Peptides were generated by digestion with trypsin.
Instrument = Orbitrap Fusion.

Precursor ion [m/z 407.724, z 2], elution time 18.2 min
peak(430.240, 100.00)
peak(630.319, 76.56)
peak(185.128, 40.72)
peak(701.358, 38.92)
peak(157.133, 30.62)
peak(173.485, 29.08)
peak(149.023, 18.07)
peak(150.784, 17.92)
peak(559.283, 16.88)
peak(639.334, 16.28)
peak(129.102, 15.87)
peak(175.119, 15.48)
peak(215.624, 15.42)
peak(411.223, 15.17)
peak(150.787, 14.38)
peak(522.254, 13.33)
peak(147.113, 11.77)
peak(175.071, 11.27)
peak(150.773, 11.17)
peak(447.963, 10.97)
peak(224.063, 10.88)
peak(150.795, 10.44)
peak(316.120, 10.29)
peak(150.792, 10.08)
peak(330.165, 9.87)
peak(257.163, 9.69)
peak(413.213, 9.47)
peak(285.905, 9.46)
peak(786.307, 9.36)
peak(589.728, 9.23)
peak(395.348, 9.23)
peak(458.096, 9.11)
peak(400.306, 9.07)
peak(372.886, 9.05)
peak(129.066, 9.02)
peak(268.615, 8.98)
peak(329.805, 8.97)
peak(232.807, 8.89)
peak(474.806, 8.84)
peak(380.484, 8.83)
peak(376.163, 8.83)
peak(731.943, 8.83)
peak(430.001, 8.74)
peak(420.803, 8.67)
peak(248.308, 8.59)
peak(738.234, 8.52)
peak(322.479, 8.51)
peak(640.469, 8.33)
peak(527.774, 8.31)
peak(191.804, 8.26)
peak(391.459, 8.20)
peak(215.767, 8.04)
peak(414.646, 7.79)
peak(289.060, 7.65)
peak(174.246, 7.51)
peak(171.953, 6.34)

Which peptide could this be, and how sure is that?
LAAEPASR (99%)

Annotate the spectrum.
- 157.133: a2
- 175.119: y1
- 185.128: b2
- 215.624: y4^2+
- 413.213: y4-NH3
- 430.240: y4
- 559.283: y5
- 630.319: y6
- 701.358: y7

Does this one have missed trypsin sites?
Missed cleavages: none.